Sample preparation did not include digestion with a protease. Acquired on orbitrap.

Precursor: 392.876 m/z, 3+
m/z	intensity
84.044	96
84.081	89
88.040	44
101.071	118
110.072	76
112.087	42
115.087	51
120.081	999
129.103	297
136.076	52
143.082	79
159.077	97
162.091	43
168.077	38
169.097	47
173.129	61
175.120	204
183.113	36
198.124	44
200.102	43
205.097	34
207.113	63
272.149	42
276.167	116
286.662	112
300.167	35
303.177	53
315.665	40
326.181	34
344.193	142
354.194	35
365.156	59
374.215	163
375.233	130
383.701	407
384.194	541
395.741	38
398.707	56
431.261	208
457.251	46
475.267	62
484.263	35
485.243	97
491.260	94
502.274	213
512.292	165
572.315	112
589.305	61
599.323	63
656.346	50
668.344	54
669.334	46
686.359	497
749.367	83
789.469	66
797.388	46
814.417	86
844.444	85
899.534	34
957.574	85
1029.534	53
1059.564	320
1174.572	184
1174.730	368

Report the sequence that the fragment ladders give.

Charge 3+ and m/z 392.876 put the neutral mass of the precursor at 1175.606 Da.

Beginning at water plus a proton (19.018), read the y ions from the C-terminus:
y1 175.120: +156.102 = R
y2 303.177: +128.057 = Q
y3 374.215: +71.038 = A
y4 502.274: +128.059 = Q
y5 589.305: +87.031 = S
y6 686.359: +97.054 = P
y7 814.417: +128.058 = Q
y9 1029.534: +215.117 = a gap that could be K + S
How far from the last y ion to MH+? 147.08 = F

From these steps alone: F<gap 215.117>QPSQAQR.

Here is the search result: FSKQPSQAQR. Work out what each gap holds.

- SK: calculated 215.127, observed 215.117
Its calculated mass is 1175.605 Da, and the precursor gives 1175.606.

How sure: 99%
Fragment annotation: 84.044: Imm-Q-NH3, 84.081: Imm-K-NH3, 101.071: Imm-Q, 112.087: Imm-R-NH3, 120.081: Imm-F, 175.120: y(1), 207.113: a(2), 303.177: y(2), 326.181: internal SKQ-H2O, 344.193: internal SKQ, 374.215: y(3), 398.707: y(7)-H2O++, 484.263: y(4)-H2O, 485.243: y(4)-NH3, 491.260: b(4), 502.274: y(4), 589.305: y(5), 668.344: y(6)-H2O, 669.334: y(6)-NH3, 686.359: y(6), 797.388: y(7)-NH3, 814.417: y(7), 1029.534: y(9)